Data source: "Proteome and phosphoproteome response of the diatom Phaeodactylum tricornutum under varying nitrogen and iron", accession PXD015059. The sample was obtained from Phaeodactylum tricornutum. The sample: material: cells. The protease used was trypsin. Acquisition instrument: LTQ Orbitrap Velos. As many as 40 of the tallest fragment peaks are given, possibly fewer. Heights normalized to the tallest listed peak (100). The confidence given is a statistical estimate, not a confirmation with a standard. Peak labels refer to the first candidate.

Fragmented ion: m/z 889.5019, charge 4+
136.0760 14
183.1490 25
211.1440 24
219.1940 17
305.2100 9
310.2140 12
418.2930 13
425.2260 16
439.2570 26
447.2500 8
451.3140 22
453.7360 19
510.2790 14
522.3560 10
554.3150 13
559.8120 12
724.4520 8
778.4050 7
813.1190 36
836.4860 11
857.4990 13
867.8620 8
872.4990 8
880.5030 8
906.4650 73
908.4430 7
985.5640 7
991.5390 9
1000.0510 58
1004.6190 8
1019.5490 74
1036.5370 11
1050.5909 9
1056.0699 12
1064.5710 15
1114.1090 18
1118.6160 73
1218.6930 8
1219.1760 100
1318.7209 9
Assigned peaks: {"451.3140": "y1", "522.3560": "y2", "724.4520": "y4", "1318.7209": "y10", "1000.0510": "y16++", "1064.5710": "y17++", "1114.1090": "y18++", "1219.1760": "y20++", "813.1190": "y20+++", "418.2930": "b1", "778.4050": "b4", "906.4650": "b6", "1019.5490": "b7", "1118.6160": "b8", "991.5390": "y16-NH3++", "1056.0699": "y17-NH3++", "183.1490": "int. PI-CO", "211.1440": "int. PI", "310.2140": "int. LVP", "439.2570": "int. PIVE", "305.2100": "cleaved tag"}
Shortlist:
1) [iTRAQ8plex]-ICQEAGLVPIVEPEILIDGTHDLATTAK[iTRAQ8plex] - 0.90
PTMs: an iTRAQ 8-plex tag on the N-terminus and an iTRAQ 8-plex tag on K28 | Matched intensity: 75% | Cleavages seen: 12 of 27 | Taxon: Phaeodactylum tricornutum | Neutral mass: 3553.978 Da